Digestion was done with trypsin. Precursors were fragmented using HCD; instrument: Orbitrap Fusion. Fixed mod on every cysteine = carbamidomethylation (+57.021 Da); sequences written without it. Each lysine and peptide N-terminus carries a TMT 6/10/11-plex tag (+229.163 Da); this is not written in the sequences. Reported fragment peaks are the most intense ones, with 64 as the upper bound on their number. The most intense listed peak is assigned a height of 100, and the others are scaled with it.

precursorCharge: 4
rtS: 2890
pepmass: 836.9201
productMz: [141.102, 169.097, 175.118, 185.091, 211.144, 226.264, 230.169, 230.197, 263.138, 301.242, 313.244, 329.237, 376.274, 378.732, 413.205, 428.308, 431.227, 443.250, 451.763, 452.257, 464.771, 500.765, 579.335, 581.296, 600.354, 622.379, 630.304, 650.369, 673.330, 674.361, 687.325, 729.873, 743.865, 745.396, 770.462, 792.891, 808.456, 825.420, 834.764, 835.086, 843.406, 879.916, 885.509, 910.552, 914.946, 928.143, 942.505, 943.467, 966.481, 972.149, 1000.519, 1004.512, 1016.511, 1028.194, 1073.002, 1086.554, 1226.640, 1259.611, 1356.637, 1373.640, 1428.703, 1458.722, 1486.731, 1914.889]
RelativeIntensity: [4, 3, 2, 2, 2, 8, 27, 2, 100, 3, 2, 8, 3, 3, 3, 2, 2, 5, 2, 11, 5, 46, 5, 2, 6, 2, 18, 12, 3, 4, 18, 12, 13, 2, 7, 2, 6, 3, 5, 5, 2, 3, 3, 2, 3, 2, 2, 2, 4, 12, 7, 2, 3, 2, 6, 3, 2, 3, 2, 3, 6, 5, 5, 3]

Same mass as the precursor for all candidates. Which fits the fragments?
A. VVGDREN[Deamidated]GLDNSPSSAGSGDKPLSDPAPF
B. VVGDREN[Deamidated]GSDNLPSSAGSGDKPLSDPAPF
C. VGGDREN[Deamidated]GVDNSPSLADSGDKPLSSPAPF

Answer: B

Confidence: confident, 99%
Fragment matches: 141.102 internal PA-CO, 169.097 internal PA, 185.091 internal PS, 211.144 internal LP, 230.169 cleaved tag, 263.138 y2, 301.242 a1, 329.237 b1, 378.732 b5(2+), 413.205 internal PLSD, 428.308 b2, 431.227 y4, 443.250 b6(2+), 500.765 b7(2+), 581.296 internal PLSDPA, 600.354 b4, 630.304 b10(2+), 687.325 b11(2+), 743.865 b12(2+), 825.420 y8-H2O, 834.764 b21(3+), 885.509 b6, 914.946 b16(2+), 943.467 b17(2+), 972.149 b25(3+), 1000.519 b7, 1004.512 b26(3+), 1028.194 b27(3+), 1073.002 b20(2+), 1259.611 b10, 1356.637 b11-NH3, 1373.640 b11, 1486.731 b12